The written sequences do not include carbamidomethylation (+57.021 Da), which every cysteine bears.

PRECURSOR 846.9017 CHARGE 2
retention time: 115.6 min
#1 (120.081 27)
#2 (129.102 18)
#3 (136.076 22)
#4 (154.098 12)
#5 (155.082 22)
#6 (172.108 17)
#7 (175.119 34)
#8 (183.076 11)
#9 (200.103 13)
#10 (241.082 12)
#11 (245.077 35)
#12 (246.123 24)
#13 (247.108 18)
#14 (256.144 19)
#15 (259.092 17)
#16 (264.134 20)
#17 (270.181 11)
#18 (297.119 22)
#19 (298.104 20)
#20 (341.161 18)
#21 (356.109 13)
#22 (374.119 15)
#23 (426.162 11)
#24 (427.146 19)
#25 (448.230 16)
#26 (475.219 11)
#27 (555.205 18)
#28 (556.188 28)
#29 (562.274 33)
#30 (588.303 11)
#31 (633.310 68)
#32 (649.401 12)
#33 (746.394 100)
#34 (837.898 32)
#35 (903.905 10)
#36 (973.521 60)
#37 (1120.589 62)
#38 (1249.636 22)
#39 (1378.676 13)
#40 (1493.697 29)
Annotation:
175.119 y1 +R
448.230 y3 +SW
562.274 y4 +N
633.310 y5 +A
746.394 y6 +L
973.521 y8 +QV
1120.589 y9 +F
1249.636 y10 +E
1378.676 y11 +E
1493.697 y12 +D
200.103 b2 +QA
183.076 b2-NH3
297.119 b3-H2O
298.104 b3-NH3
426.162 b4-H2O
427.146 b4-NH3
555.205 b5-H2O
556.188 b5-NH3
172.108 a2
837.898 prec-H2O 2+
241.082 int. EE-H2O
245.077 int. DE
259.092 int. EE
356.109 int. DEE-H2O
374.119 int. DEE
120.081 F immonium
Assignment: QADEEFQVLANSWR (prob. 99%)
Mods: none
Formula: C74H109N21O25
Monoisotopic mass: 1691.7903 Da
Error: -0.9 ppm
Bonds covered: 10 of 13
Protein match: Dolichyl-diphosphooligosaccharide--protein glycosyltransferase subunit MAGT1 (LOC127375261, A0A8C4HUA2)
Residues: 84-97
Species: Dicentrarchus labrax
Stretches of unproven order: Q1-A2, Q7-V8, S12-W13

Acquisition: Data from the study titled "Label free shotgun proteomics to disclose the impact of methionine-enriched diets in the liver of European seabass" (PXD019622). In terms of species, the sample is from Dicentrarchus labrax. Experimental condition: material: liver; time: 85 days of feeding. Proteolysis was carried out with trypsin. The experiment used Q Exactive as its mass spectrometer.